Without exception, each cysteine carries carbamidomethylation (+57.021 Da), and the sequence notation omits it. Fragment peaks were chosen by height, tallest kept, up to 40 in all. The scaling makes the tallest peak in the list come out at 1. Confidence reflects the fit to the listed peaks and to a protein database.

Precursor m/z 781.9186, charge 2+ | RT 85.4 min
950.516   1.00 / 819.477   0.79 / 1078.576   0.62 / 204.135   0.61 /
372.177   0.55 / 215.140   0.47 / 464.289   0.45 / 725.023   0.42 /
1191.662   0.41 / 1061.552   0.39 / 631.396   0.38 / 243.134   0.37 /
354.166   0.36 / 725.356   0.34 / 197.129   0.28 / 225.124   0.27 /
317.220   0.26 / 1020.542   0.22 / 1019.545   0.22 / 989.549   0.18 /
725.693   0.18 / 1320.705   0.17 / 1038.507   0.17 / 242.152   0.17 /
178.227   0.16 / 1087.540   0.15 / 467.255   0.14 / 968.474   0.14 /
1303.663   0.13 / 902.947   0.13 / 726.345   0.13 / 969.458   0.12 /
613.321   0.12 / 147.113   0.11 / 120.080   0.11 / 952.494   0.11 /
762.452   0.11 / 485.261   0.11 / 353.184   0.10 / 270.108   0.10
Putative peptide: ELELQMGNALFIGK, 99%
Mods: none; Chemical formula: C70H115N17O21S; Bonds covered: 10 of 13; Precursor neutral mass: 1561.823 Da
Fragment ions: 147.113 [y1], 204.135 [y2], 317.220 [y3], 464.289 [y4], 762.452 [y7], 819.477 [y8], 950.516 [y9], 1078.576 [y10], 1191.662 [y11], 1320.705 [y12], 243.134 [b2], 372.177 [b3], 485.261 [b4], 613.321 [b5], 1061.552 [y10-NH3], 1303.663 [y12-NH3], 225.124 [b2-H2O], 354.166 [b3-H2O], 467.255 [b4-H2O], 726.345 [b6-H2O], 215.140 [a2], 242.152 [internal LQ], 120.080 [imm F]

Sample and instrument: Digestion protease: trypsin. MS instrument: Orbitrap Fusion Lumos | fragmentation: HCD.